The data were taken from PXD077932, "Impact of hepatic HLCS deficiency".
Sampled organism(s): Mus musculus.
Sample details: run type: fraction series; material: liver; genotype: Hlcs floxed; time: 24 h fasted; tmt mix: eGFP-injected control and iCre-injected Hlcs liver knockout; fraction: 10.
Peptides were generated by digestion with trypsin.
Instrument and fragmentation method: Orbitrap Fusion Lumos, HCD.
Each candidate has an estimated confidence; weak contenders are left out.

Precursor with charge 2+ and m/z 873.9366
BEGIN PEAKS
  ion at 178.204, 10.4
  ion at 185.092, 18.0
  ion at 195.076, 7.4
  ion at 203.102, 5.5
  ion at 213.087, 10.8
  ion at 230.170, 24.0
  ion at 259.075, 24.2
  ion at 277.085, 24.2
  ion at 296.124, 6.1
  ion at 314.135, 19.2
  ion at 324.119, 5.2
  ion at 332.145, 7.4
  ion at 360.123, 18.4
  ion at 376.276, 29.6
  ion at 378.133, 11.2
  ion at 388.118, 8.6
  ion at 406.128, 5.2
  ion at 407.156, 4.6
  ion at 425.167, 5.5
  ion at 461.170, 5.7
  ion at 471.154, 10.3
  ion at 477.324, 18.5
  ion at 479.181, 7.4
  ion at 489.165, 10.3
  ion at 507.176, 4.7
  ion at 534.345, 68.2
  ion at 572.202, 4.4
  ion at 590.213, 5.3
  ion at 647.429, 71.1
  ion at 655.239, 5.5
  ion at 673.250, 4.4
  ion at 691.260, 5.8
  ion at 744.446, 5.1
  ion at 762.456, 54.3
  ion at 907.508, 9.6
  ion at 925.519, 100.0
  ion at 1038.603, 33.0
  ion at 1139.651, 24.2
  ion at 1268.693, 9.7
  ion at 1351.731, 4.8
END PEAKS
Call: TTEM[Oxidation]ETIYDLGTK[TMT6plex]
Estimated confidence: confident, 99%
PTMs: oxidation on M4 and a TMT 6/10/11-plex tag on K13
Mass error: -0.6 ppm
Matched intensity: 88%
Bond coverage: 11 of 12
Protein match: RuvB-like 2 (Ruvbl2, Q9WTM5)
Neutral mass: 1745.859 Da
Assignments: y1 at 376.28; y2 at 477.32; y3 at 534.35; y4 at 647.43; y5 at 762.46; y6 at 925.52; y7 at 1038.60; y8 at 1139.65; y9 at 1268.69; b2 at 203.10; b3 at 332.15; b4 at 479.18; y5-18 at 744.45; y6-18 at 907.51; y10-64 at 1351.73; b2-18 at 185.09; b3-18 at 314.14; b4-18 at 461.17; b5-18 at 590.21; b6-18 at 691.26; internal-EM[Oxidation]-18 at 259.08; internal-EM[Oxidation] at 277.09; internal-TEM[Oxidation]-18 at 360.12; internal-TEM[Oxidation] at 378.13; internal-EM[Oxidation]E-18 at 388.12; internal-EM[Oxidation]E at 406.13; internal-TEM[Oxidation]E at 507.18; whole tag at 230.17